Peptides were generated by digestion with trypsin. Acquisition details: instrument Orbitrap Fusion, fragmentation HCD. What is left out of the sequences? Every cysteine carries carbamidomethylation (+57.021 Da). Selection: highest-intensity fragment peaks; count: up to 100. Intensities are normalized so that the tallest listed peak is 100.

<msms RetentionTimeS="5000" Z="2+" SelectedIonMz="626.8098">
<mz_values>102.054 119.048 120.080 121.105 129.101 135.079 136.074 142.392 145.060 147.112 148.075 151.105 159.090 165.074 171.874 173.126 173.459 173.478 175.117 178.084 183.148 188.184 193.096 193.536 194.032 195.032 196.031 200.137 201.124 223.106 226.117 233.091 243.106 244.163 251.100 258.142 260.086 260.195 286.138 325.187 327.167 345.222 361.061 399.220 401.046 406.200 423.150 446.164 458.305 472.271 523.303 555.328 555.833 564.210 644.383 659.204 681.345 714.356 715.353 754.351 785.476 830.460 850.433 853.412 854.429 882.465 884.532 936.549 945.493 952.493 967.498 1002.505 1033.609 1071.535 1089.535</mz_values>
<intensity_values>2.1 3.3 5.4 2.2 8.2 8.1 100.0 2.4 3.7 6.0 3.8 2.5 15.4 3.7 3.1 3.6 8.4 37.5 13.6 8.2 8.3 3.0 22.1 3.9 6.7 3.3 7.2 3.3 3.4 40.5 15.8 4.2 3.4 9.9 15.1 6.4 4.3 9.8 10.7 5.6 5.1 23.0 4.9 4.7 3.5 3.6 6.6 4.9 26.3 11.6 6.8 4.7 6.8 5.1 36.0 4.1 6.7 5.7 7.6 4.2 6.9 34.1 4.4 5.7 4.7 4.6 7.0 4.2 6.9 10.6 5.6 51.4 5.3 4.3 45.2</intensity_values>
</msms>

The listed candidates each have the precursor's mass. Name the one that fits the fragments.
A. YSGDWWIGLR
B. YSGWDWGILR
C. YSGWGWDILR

A, i.e. YSGDWWIGLR.

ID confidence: 99%
Annotation: imm. Y (136.07), int(SG) (145.06), imm. W (159.09), y1 (175.12), a2 (223.11), b2-H2O (233.09), b2 (251.10), int(SGD) (260.09), y3 (345.22), b4 (423.15), int(SGDW) (446.16), y4 (458.31), y5 (644.38), y6 (830.46), y7 (945.49), y8 (1002.51), y9-H2O (1071.54), y9 (1089.54)